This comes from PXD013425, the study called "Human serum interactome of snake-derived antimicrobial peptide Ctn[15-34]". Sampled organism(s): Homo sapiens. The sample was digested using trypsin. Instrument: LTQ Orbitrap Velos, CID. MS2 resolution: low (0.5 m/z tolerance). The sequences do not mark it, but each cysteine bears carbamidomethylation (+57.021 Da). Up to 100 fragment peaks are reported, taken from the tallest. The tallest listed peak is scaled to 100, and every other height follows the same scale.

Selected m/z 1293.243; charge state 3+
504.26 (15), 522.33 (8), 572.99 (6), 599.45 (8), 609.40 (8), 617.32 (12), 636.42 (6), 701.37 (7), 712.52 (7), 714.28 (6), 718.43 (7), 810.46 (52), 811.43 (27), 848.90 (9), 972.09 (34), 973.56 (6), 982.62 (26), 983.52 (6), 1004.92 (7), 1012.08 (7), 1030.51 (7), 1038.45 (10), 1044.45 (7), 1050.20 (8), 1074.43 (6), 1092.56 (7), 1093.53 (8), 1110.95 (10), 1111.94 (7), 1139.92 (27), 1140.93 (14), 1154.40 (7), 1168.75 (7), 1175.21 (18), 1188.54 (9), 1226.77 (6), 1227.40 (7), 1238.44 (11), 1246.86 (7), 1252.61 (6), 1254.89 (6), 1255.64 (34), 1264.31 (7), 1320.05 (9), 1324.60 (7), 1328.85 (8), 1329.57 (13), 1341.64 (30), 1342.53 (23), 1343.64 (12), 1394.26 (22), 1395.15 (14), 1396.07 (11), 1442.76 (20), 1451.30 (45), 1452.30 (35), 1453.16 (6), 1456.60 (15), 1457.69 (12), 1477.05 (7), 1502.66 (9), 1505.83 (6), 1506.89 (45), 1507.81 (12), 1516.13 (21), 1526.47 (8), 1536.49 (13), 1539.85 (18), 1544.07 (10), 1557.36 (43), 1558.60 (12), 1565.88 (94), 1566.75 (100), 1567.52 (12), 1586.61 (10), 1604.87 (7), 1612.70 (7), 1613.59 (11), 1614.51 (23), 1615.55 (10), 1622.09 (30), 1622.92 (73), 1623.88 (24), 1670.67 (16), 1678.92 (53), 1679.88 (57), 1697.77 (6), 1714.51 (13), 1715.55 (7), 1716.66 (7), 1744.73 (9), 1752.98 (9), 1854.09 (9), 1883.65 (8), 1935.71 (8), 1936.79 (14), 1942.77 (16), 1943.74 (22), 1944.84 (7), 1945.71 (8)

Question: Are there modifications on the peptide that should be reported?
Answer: The answer is no.

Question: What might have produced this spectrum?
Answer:
#1 LSSSFIITQNMFCAGYDTKQEDACQGDSGGPHVTR (confidence 99%)

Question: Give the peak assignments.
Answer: b5-H2O (504.26) | b5 (522.33) | y5 (609.40) | b6-H2O (617.32) | y8 (810.46) | y8 isotope (811.43) | y18^2 (972.09) | y10 (982.62) | y10 isotope (983.52) | y11-H2O (1092.56) | y11-NH3 (1093.53) | y20^2 (1110.95) | y21^2 (1139.92) | y22^2 (1175.21) | y33^3 (1226.77) | y12-H2O (1252.61) | y13-NH3 (1324.60) | y24^2 (1328.85) | y13 (1341.64) | y13 isotope (1342.53) | y25^2 (1394.26) | y26^2 (1451.30) | y14 (1456.60) | y14 isotope (1457.69) | b26^2 (1477.05) | y28^2 (1565.88) | y29^2 (1622.09) | y30^2 (1678.92) | b17 (1935.71) | y18 (1942.77) | y18 isotope (1943.74)

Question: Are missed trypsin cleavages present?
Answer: The enzyme failed to cut after K19, giving a count of 1.

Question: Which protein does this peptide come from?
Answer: Coagulation factor X (F10, P00742), residues 392 to 426.